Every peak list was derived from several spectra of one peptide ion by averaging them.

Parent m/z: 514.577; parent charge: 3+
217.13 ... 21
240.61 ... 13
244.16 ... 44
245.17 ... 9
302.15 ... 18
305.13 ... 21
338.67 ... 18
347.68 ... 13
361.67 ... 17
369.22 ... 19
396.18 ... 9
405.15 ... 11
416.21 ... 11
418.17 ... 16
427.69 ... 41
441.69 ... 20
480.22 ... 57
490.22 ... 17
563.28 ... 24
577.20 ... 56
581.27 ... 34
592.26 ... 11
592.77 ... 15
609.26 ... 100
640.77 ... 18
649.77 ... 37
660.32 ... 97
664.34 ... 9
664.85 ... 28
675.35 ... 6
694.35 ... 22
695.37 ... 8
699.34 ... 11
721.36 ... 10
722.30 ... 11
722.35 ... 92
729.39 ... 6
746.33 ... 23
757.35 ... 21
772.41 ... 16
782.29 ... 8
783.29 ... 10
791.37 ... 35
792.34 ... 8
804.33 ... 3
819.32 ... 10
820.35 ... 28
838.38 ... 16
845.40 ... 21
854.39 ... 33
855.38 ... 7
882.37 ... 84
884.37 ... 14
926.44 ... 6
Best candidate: GREHEIC[+57.0215]PFGDPK [99%]
Modified residues: carbamidomethylation on C7; Theoretical neutral mass: 1540.7093 Da; From protein: Ferredoxin-dependent glutamate synthase, chloroplastic (GLSF, P23225); Protein's organism: Zea mays
Ion assignments: 244.16 (y2+) | 416.21 (y4+) | 563.28 (y5+) | 660.32 (y6+) | 820.35 (y7+) | 480.22 (b4+) | 240.61 (b4++) | 609.26 (b5+) | 305.13 (b5++) | 722.35 (b6+) | 361.67 (b6++) | 882.37 (b7+) | 441.69 (b7++) | 490.22 (b8++) | 592.26 (b10++) | 649.77 (b11++) | 640.77 (b11-H2O++) | 581.27 (a5+) | 694.35 (a6+) | 854.39 (a7+) | 302.15 (int(PFG)) | 405.15 (int(C[+57.0215]PF)) | 245.17 (y2+ 13C) | 592.77 (b10++ 13C) | 855.38 (a7+ 13C)

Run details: The sample was obtained from Zea mays. Fragmentation = CID.